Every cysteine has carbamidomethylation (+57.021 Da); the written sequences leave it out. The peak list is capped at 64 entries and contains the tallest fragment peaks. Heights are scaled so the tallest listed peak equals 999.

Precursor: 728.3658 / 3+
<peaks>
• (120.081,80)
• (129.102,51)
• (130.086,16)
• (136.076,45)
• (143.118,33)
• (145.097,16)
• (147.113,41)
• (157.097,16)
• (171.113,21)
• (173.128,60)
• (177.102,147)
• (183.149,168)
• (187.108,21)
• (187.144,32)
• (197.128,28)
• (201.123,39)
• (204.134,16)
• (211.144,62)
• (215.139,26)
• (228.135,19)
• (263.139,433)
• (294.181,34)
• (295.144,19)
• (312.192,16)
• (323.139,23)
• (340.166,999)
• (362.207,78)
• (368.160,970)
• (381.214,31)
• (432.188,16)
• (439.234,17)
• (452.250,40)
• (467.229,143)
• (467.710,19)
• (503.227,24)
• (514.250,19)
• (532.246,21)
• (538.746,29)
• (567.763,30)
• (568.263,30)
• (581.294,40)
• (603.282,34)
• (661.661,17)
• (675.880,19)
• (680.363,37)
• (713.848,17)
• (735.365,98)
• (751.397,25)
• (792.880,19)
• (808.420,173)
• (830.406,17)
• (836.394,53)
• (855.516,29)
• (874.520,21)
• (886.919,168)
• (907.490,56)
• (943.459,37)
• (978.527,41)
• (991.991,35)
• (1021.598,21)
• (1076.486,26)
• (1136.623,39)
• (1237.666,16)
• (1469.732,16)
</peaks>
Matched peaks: y1 +K = 147.113; y2 +F = 294.181; y3 +S = 381.214; y4 +A = 452.250; y5 +E = 581.294; y6 +V = 680.363; y7 +A = 751.397; y8 +G = 808.420; y9 +V = 907.490; y10 +A = 978.527; y15 = 1469.732; y15²⁺ = 735.365; y16²⁺ +D = 792.880; y17²⁺ +S = 836.394; y18²⁺ +T = 886.919; y19²⁺ +I = 943.459; y20²⁺ +P = 991.991; y20³⁺ = 661.661; b2 +LS = 201.123; y1-H2O = 129.102; y1-NH3 = 130.086; a2 = 173.128; int. AVG = 228.135; int. PIT = 312.192; int. PITSD = 514.250; immonium F = 120.081
Sequence: LSPITSDPTEAAAVGAVEASFK and a sodium ion in place of a proton (+21.982 Da), position not fixed by the fragments (strong, 90%)
Neutral mass: 2182.076 Da

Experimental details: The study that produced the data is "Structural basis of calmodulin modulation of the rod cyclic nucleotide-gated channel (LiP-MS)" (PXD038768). The sample analysed here came from Bos taurus. Conditions of this sample: material: rod outer segment membranes. For digestion, trypsin was used. The peptide ions were fragmented by HCD; the mass spectrometer was Orbitrap Exploris 480.